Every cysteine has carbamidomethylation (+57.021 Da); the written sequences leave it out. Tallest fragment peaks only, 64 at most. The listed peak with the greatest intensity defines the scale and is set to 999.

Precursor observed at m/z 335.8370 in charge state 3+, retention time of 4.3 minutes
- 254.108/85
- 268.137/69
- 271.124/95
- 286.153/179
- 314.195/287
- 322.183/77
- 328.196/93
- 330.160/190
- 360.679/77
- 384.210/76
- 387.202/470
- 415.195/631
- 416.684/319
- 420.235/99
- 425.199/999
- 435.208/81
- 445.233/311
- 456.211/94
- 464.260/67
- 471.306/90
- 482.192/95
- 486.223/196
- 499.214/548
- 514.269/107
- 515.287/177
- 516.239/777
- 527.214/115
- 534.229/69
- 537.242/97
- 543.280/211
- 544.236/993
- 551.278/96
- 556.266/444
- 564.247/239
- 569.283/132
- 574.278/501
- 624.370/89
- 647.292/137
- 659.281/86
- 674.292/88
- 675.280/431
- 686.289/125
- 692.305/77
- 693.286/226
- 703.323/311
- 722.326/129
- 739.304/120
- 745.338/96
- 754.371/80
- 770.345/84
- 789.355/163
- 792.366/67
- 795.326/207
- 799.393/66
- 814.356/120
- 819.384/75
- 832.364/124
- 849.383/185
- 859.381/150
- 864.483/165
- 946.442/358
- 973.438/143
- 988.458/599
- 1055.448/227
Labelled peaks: y5(2+) 360.679 | y6 +E 849.383 | y6(2+) 425.199 | b2 +RE 286.153 | b3 +E 415.195 | b4 +E 544.236 | b5 +M 675.280 | y2-NH3 314.195 | y3-NH3 445.233 | y4-NH3 574.278 | y5-NH3 703.323 | y6-NH3 832.364 | y6-NH3(2+) 416.684 | b2-H2O 268.137 | b4-NH3 527.214 | b6-NH3 814.356 | a3 387.202 | a4 516.239 | parent-NH3(3+) 330.160
Top hit: REEEMRR - firm
Modifications: none | Calculated monoisotopic mass: 1004.4822 Da | Error: +7.0 ppm | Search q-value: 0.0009 | Source protein: Non-POU domain-containing octamer-binding protein (Nono, Q99K48) | Taxon: Mus musculus

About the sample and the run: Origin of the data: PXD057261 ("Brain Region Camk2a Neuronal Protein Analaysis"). In terms of species, the sample is from Mus musculus. Brain tissue sonicated in urea/SDS lysis buffer, lipid and nucleic acid removal, pre-clearing, enrichment of azide-labelled proteins on DBCO agarose beads, digestion, desalting; nanoElute C18 25 cm, 32 min gradient, timsTOF Pro DDA-PASEF. The sample: extract: BONCAT-labelled protein enrichment (DBCO beads). Enzyme used for proteolysis: trypsin. Instrument: timsTOF Pro.